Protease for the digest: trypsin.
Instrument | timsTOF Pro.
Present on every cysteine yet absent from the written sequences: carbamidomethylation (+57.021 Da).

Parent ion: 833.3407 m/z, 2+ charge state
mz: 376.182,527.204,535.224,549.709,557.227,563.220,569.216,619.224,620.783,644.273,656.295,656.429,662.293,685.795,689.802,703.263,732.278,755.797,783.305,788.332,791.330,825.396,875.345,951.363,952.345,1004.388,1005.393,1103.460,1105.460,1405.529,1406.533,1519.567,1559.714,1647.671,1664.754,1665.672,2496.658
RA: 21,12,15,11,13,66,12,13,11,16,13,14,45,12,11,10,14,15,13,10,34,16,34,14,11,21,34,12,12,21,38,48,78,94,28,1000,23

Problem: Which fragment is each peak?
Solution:
- 376.18: y4
- 644.27: y6
- 875.35: y8
- 1004.39: y9
- 1103.46: y10
- 656.30: y12 2+
- 563.22: b6
- 662.29: b7
- 791.33: b8
- 951.36: b9
- 1405.53: b13
- 703.26: b13 2+
- 1519.57: b15
- 535.22: a6
- 1665.67: p

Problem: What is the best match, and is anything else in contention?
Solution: [Gln->pyro-Glu]-QGEGAHVECAHMDGGK
Posterior probability: 0.99

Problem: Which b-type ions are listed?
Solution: b6, b7, b8, b9, b13 and b15.

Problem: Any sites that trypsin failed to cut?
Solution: None.

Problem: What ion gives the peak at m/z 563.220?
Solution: Peak at m/z 563.220, assigned b6: the first 6 residues (QGEGAH), charge 1+.